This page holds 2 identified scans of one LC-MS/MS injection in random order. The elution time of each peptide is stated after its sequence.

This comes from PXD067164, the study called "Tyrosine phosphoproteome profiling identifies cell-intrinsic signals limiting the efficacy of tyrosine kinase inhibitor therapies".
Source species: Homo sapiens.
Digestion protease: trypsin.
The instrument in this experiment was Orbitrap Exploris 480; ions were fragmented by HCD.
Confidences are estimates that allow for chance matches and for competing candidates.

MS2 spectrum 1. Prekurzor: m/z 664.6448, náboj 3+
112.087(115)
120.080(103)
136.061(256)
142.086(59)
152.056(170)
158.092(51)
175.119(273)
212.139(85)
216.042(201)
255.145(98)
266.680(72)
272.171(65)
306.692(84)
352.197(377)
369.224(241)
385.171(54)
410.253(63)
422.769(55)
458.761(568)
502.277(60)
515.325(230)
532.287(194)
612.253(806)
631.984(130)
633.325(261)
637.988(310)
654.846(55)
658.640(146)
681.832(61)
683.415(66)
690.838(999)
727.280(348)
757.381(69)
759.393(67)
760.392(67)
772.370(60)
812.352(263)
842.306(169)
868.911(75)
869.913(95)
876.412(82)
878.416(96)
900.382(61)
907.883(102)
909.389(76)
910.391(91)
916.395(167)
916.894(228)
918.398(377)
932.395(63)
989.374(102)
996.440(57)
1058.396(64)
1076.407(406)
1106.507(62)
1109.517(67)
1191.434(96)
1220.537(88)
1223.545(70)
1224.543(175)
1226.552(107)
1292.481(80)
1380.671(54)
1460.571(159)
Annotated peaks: {"y1 +R": 175.119, "y2 +P": 272.171, "y3 +P": 369.224, "y4 +Y(ph)": 612.253, "y5 +D": 727.280, "y6 +D": 842.306, "y7 +F": 989.374, "y8 +S": 1076.407, "y9 +D": 1191.434, "y10 +T": 1292.481, "y12 +PA": 1460.571, "b2++ +(tmtpro)-AR": 266.680, "b6++": 458.761, "b7++ +S": 502.277, "b9++ +FD": 633.325, "b10 +D": 1380.671, "b10++": 690.838, "b11++ +Y(ph)": 812.352, "y1-NH3": 158.092, "y2-NH3": 255.145, "y3-NH3": 352.197, "y8-H2O": 1058.396, "b2-NH3": 515.325, "b3-NH3++": 306.692, "b4-NH3": 683.415, "b10-H2O++": 681.832, "parent-H3PO4+++": 631.984, "parent-H2O+++": 658.640, "int PATD": 385.171, "imm. R-NH3": 112.087, "imm. F": 120.080, "imm. Y(ph)": 216.042}
First choice: (tmtpro)-ARPATDSFDDY(ph)PPR
Confidence: 0.99
Recorded at 45.0 min

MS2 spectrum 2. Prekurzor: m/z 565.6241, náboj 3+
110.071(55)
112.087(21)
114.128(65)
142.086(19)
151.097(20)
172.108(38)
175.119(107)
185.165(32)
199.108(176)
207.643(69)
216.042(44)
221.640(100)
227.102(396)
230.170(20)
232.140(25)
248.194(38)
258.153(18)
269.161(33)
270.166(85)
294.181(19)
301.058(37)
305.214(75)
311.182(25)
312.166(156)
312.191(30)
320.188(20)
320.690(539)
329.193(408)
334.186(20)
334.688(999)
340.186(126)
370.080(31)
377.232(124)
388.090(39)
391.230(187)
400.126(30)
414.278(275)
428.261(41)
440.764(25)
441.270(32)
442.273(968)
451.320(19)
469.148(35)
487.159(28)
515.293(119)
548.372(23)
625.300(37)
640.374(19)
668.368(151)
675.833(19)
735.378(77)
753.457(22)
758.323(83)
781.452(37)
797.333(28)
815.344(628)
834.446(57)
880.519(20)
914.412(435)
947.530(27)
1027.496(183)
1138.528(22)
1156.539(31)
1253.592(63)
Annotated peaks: {"y1 +R": 175.119, "y2 +G": 232.140, "y3 +P": 329.193, "y4 +V": 428.261, "y5 +S": 515.293, "y5++": 258.153, "y6 +Y(ph)": 758.323, "y7 +G": 815.344, "y8 +V": 914.412, "y9 +I": 1027.496, "y10 +E": 1156.539, "y11 +P": 1253.592, "b1 +(tmtpro)-H": 442.273, "b1++": 221.640, "b2++ +P": 270.166, "b3 +E": 668.368, "b3++": 334.688, "b4 +I": 781.452, "b4++": 391.230, "b5 +V": 880.519, "b5++": 440.764, "y3-H2O": 311.182, "y3-NH3": 312.166, "y7-H2O": 797.333, "y10-H2O": 1138.528, "b8-H2O++": 625.300, "a1": 414.278, "a3": 640.374, "a4": 753.457, "int PE-CO": 199.108, "int PE": 227.102, "int GY(ph)": 301.058, "int PEI": 340.186, "int GY(ph)S-H2O": 370.080, "int GY(ph)S": 388.090, "int VGY(ph)": 400.126, "int VGY(ph)S": 487.159, "imm. H": 110.071, "imm. R-NH3": 112.087, "imm. Y(ph)": 216.042, "tag ion": 305.214}
First choice: (tmtpro)-HPEIVGY(ph)SVPGR
Confidence: 0.99
Recorded at 52.9 min